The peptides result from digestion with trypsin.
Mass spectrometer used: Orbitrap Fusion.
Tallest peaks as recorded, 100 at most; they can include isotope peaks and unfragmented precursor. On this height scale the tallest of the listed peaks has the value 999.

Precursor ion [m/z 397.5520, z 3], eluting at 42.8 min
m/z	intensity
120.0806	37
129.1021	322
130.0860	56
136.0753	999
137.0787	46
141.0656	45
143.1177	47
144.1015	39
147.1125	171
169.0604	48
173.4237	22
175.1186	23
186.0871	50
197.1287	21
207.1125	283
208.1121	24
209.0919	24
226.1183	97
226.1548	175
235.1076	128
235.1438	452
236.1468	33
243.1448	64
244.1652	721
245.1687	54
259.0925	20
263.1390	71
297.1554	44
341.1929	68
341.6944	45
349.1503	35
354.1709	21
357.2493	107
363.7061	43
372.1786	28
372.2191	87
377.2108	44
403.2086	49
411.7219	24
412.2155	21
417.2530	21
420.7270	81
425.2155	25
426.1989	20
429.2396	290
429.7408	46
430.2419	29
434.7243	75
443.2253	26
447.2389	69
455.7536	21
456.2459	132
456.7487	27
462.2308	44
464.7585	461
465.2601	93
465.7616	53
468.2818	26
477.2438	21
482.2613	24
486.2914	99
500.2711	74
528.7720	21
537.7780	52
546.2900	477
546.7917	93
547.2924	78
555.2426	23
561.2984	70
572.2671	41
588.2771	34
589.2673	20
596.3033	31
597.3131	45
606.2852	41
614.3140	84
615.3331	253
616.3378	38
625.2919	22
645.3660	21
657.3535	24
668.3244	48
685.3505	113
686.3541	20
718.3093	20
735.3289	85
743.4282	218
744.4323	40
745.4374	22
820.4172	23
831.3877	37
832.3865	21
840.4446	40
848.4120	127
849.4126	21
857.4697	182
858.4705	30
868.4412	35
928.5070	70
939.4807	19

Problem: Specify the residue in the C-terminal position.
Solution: K (lysine).

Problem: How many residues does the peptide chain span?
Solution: 10 residues long.

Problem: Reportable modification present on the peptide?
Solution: No.

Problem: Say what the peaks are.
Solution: 147.1125 is y1; 244.1652 is y2; 357.2493 is y3; 486.2914 is y4; 615.3331 is y5; 743.4282 is y6; 372.2191 is y6(2+); 857.4697 is y7; 429.2396 is y7(2+); 928.5070 is y8; 464.7585 is y8(2+); 546.2900 is y9(2+); 263.1390 is b2; 129.1021 is y1-18; 130.0860 is y1-17; 226.1548 is y2-18; 468.2818 is y4-18; 363.7061 is y6-17(2+); 840.4446 is y7-17; 420.7270 is y7-17(2+); 455.7536 is y8-18(2+); 456.2459 is y8-17(2+); 537.7780 is y9-17(2+); 235.1438 is a2; 186.0871 is AN internal; 207.1125 is YA-28 internal; 235.1076 is YA internal; 243.1448 is NK internal; 259.0925 is EE internal; 349.1503 is YAN internal; 372.1786 is EEL internal; 443.2253 is ANKE internal; 477.2438 is YANK internal; 500.2711 is KEEL internal; 136.0753 is imm Y; 137.0787 is imm Y M+1; 236.1468 is a2 M+1; 245.1687 is y2 M+1; 429.7408 is y7(2+) M+1; 430.2419 is y7(2+) M+2; 456.7487 is y8-17(2+) M+1; 465.2601 is y8(2+) M+1; 465.7616 is y8(2+) M+2; 546.7917 is y9(2+) M+1; 547.2924 is y9(2+) M+2; 616.3378 is y5 M+1; 744.4323 is y6 M+1; 745.4374 is y6 M+2; 858.4705 is y7 M+1

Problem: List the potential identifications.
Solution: VYANKEELPK, very strong

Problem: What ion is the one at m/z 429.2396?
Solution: The annotation at m/z 429.2396 is y7(2+), which stands for the last 7 residues (NKEELPK), charge 2+.

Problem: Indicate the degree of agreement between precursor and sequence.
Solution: Compared with the calculated m/z (397.5520), the error amounts to -0.1 ppm.